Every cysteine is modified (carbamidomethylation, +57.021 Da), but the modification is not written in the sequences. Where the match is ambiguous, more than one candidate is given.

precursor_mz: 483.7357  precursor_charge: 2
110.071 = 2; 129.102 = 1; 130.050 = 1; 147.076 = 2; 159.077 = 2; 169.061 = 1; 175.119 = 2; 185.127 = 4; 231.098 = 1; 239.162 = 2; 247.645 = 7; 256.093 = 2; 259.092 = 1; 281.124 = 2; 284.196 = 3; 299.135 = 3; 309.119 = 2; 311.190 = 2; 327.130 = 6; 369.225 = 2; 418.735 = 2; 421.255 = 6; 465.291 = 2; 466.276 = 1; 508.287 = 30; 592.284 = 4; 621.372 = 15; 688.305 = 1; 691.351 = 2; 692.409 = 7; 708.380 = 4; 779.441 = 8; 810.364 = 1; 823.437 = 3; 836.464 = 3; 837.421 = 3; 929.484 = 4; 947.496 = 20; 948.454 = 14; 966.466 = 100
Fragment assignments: y1 (175.119); y5 (708.380); y6 (837.421); b2 (259.092); y4-NH3 (592.284); y5-NH3 (691.351); a2 (231.098); precursor (966.466)
Top candidate: EEVDRYR
Probability: 0.90
Other candidates: none found
Mods: none; Calculated mass: 965.4567 Da; Explained intensity: 42%; Bonds covered: 3 of 6; Protein: Acetyl-CoA carboxylase 1 (ACACA, Q13085); Location: 729-735

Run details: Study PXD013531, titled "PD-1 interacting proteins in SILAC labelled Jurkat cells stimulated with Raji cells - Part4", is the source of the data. Taxon: Homo sapiens. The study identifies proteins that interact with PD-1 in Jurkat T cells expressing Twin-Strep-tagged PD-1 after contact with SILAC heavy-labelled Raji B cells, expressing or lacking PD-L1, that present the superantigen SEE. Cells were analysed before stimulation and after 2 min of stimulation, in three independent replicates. The sample: strain: Jurkat T cells with heavy-labelled Raji B cells; material: PD-1-OST affinity-purified complexes from cell lysate; extract: Strep-Tactin affinity purification. Proteins were cut into peptides with trypsin. Instrument used: Orbitrap Fusion Lumos. Note that fragments of known charge are reported as if singly charged.